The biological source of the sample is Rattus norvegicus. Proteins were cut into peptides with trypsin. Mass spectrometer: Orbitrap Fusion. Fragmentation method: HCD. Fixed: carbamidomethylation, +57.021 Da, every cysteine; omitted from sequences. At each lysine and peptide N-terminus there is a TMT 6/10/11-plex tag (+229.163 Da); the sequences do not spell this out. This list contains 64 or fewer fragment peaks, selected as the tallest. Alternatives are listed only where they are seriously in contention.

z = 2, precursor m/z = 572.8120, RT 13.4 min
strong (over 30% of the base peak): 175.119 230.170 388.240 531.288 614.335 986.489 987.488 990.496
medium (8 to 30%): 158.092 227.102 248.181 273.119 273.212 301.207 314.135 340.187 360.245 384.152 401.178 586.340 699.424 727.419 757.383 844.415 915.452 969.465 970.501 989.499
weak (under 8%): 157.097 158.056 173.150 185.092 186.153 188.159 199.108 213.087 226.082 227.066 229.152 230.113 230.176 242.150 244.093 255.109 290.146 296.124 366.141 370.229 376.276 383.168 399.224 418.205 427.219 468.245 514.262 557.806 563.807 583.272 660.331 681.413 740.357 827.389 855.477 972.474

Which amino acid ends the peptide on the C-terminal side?
Arginine, i.e. R.

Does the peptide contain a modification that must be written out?
No modifications to list.

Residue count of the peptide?
The peptide is 8 residues long.

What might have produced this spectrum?
ASPEIQDR - 99%

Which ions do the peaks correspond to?
SP-CO internal = 157.10, y1-NH3 = 158.09, y1 = 175.12, SP internal = 185.09, PE-CO internal = 199.11, PE internal = 227.10, whole tag = 230.17, IQ internal = 242.15, QD internal = 244.09, y2-NH3 = 273.12, a1 = 273.21, y2 = 290.15, SPE-H2O internal = 296.12, b1 = 301.21, SPE internal = 314.14, PEI internal = 340.19, a2 = 360.25, b2-H2O = 370.23, b2 = 388.24, y3-NH3 = 401.18, y3 = 418.21, SPEI internal = 427.22, PEIQ internal = 468.25, y4-NH3 = 514.26, y4 = 531.29, precursor-H2O^2+ = 563.81, PEIQD internal = 583.27, a4 = 586.34, b4 = 614.34, y5 = 660.33, a5 = 699.42, b5 = 727.42, y6-NH3 = 740.36, y6 = 757.38, y7-NH3 = 827.39, y7 = 844.42, b6 = 855.48, b7 = 970.50

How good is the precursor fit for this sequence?
Theoretical m/z 572.8116; mass error +0.7 ppm.

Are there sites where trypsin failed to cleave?
None.

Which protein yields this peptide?
Voltage-dependent T-type calcium channel subunit alpha-1G (Cacna1g, O54898), residues 517 to 524 (other genes whose proteins hold it: 2).